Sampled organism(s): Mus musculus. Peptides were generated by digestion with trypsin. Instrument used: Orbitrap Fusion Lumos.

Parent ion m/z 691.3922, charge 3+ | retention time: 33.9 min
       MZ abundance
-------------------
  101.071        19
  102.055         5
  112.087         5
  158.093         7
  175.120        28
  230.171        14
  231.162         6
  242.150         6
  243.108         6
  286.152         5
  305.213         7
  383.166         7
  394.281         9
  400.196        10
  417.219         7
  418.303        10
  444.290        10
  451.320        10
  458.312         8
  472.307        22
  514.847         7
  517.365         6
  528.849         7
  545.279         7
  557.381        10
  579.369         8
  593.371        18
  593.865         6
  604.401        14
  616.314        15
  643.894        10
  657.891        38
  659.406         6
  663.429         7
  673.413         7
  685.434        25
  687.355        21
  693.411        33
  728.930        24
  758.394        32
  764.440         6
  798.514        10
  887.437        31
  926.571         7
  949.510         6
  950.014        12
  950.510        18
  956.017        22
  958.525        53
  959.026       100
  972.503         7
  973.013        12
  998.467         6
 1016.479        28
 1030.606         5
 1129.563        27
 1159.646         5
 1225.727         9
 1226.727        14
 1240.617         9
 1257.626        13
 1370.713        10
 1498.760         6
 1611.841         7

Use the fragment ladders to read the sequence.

The precursor is at m/z 691.3922, its charge is 3+, and its neutral mass is 2071.155 Da.

y ladder, starting at 19.018 for water plus a proton, read from the C-terminus:
y1 175.120: +156.102 = R
y3 417.219: +242.099 = maybe N + Q; order not shown
y4 545.279: +128.060 = Q
y5 616.314: +71.035 = A
y6 687.355: +71.041 = A
y7 758.394: +71.039 = A
y8 887.437: +129.043 = E
y9 1016.479: +129.042 = E
y10 1129.563: +113.084 = L/I
y11 1257.626: +128.063 = Q
y12 1370.713: +113.087 = L/I
y13 1498.760: +128.047 = Q
y14 1611.841: +113.081 = L/I
Intact peptide (MH+) less the final y ion: 460.32 = R with the terminal +304.21

Reading, N- to C-terminus: [TMTpro]-RLQLQLEEAAAQ[242.099 Da]R (unresolved stretches are given as masses). Each L may be isoleucine.

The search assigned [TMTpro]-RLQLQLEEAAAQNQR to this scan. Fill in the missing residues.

Gap 242.099 -> NQ (242.102)
Whole peptide: calculated 2071.146 Da, measured 2071.155.

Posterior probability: 99%
Marked peaks:
657.891  b_8^2
693.411  b_9^2
758.394  y_7
887.437  y_8
1016.479  y_9
175.120  y_1
1129.563  y_10
685.434  b_3-NH3
728.930  b_10^2
472.307  b_5^2
687.355  y_6
101.071  Q immonium
593.371  b_7^2
616.314  y_5
1257.626  y_11
1370.713  y_12
557.381  b_2-NH3
400.196  y_3-NH3
798.514  b_4-NH3
1611.841  y_14
926.571  b_5-NH3
417.219  y_3
545.279  y_4
305.213  whole tag
158.093  y_1-NH3
528.849  b_6^2
764.440  b_11^2
998.467  y_9-H2O
243.108  QN internal
242.150  LQ internal
231.162  b_1^2
1498.760  y_13
102.055  E immonium
112.087  R-NH3 immonium
286.152  y_2-NH3